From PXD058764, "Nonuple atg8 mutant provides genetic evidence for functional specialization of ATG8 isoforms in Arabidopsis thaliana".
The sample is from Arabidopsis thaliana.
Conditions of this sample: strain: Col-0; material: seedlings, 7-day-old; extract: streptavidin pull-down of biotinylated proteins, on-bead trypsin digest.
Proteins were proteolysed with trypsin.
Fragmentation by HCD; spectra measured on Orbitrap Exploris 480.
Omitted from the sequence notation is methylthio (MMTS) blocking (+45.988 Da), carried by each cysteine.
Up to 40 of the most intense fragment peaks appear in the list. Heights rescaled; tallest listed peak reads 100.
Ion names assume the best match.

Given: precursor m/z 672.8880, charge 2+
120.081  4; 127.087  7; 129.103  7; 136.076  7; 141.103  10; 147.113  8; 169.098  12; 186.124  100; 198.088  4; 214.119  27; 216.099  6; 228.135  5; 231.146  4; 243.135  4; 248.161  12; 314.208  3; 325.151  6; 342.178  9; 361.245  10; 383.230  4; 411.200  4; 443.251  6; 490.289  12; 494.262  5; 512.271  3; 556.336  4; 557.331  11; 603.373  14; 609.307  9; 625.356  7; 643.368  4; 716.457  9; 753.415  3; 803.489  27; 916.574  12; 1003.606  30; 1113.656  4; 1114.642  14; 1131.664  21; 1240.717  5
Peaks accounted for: y1 at 147.113 | y2 at 248.161 | y3 at 361.245 | y4 at 490.289 | y5 at 603.373 | y6 at 716.457 | y7 at 803.489 | y8 at 916.574 | y9 at 1003.606 | y10 at 1131.664 | b2 at 214.119 | b3 at 342.178 | y1-18 at 129.103 | y10-18 at 1113.656 | y10-17 at 1114.642 | y10-18^2 at 557.331 | b3-17 at 325.151 | b4-18 at 411.200 | a2 at 186.124 | QS-18 internal at 198.088 | QS internal at 216.099 | VQ internal at 228.135 | LE internal at 243.135 | LSL internal at 314.208 | SLLE internal at 443.251
Proposed peptide: NVQSLSLLEITK
Assignment confidence: 99%
Formula: C59H105N15O20
Calculated monoisotopic mass: 1343.7660 Da
Mass error: -3.4 ppm
Matched intensity: 81%
Backbone bonds with an ion: 10 of 11
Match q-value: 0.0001
Order not shown by the fragments: N1-V2